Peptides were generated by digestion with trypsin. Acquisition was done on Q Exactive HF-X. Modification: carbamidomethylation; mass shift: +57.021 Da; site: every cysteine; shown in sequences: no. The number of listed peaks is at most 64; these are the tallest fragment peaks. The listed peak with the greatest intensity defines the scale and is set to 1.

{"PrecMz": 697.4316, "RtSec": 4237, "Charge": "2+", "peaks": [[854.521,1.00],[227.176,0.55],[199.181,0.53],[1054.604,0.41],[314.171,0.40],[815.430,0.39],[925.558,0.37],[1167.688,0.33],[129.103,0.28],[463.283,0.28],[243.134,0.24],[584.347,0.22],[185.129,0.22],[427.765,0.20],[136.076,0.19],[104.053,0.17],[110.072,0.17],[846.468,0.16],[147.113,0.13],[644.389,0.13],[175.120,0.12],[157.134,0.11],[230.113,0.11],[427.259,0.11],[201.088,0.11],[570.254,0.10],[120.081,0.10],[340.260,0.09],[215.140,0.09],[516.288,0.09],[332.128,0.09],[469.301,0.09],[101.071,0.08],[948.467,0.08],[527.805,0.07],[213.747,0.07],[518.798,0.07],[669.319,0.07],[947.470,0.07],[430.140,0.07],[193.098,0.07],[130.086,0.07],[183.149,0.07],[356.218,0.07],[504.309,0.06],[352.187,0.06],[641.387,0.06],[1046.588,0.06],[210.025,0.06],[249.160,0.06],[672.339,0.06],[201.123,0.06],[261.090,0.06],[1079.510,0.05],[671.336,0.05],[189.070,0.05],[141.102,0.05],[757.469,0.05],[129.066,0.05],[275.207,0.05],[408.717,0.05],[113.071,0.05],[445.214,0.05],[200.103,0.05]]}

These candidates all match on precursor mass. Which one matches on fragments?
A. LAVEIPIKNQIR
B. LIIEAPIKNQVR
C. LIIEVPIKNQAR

Candidate B, LIIEAPIKNQVR. Tally of matched b and y ions: 2 for A, 15 for B and 10 for C.

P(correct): 99%
Ion assignments:
ion	m/z
y1	175.120
y4	516.288
y5	644.389
y6	757.469
y7	854.521
y7(2+)	427.765
y8	925.558
y8(2+)	463.283
y9	1054.604
y9(2+)	527.805
y10	1167.688
y10(2+)	584.347
b2	227.176
b3	340.260
b4	469.301
y9-H2O(2+)	518.798
a2	199.181
internal EA	201.088
internal IE-CO	215.140
internal IE	243.134
internal IEA	314.171
internal IIE	356.218
imm Q	101.071